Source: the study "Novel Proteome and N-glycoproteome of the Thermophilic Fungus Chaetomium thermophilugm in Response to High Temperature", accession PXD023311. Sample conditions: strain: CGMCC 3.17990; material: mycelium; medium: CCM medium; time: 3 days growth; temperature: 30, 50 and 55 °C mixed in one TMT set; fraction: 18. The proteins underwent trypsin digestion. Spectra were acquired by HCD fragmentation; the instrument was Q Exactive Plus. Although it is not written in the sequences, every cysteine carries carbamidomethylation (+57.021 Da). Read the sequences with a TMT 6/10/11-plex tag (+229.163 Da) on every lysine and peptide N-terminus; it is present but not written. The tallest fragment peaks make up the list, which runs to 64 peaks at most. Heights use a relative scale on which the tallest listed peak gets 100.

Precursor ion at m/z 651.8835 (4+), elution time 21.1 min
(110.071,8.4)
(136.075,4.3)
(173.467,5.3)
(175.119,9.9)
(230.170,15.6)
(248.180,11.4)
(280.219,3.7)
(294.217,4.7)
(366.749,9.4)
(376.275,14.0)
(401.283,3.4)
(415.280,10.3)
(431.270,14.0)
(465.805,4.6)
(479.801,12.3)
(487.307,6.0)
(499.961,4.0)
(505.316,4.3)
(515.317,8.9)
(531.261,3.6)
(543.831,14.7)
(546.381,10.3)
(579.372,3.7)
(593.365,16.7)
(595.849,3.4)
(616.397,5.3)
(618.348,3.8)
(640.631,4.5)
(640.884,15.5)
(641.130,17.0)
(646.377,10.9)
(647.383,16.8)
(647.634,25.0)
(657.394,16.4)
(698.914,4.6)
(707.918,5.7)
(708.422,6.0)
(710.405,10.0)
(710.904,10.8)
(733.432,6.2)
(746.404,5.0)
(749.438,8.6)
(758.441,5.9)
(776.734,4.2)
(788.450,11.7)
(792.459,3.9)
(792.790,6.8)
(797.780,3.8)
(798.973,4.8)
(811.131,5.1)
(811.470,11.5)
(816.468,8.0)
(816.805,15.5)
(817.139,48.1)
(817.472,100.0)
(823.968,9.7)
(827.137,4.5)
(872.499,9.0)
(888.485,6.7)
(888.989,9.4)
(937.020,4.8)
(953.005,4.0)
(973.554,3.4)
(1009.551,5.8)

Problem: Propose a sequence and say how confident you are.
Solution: KLEEAGVQTTVEEVTKR
Confidence: high

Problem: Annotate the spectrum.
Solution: prec-NH3^4 at 647.634 | prec-H2O^4 at 647.383 | b7^2 at 593.365 | b8^2 at 657.394 | intact tag at 230.170 | b6^2 at 543.831 | y5^2 at 431.270 | b4^2 at 479.801 | y12^2 at 788.450 | y9^2 at 646.377 | y10^2 isotope at 710.904 | b3^2 at 415.280 | y10^2 at 710.405 | y1 at 175.119 | y13^2 at 823.968 | y14^2 isotope at 888.989 | y4^2 at 366.749 | b12^2 at 872.499 | b5^2 at 515.317 | b10-H2O^2 at 749.438 | y14^2 at 888.485 | b9^2 isotope at 708.422 | b10^2 at 758.441 | y16^2 at 1009.551 | b9^2 at 707.918 | y3-NH3 at 616.397 | b11-H2O^2 at 798.973 | b13^2 at 937.020 | b1^2 at 294.217 | b9-H2O^2 at 698.914 | y15^2 at 953.005 | y6-NH3 at 973.554 | y8^2 at 595.849

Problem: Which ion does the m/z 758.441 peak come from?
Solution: m/z: 758.441 | Ion: b10^2 | Description: the first 10 residues (KLEEAGVQTT), charge 2+

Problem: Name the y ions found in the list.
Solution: y1, y4, y5, y8, y9, y10, y12, y13, y14, y15 and y16.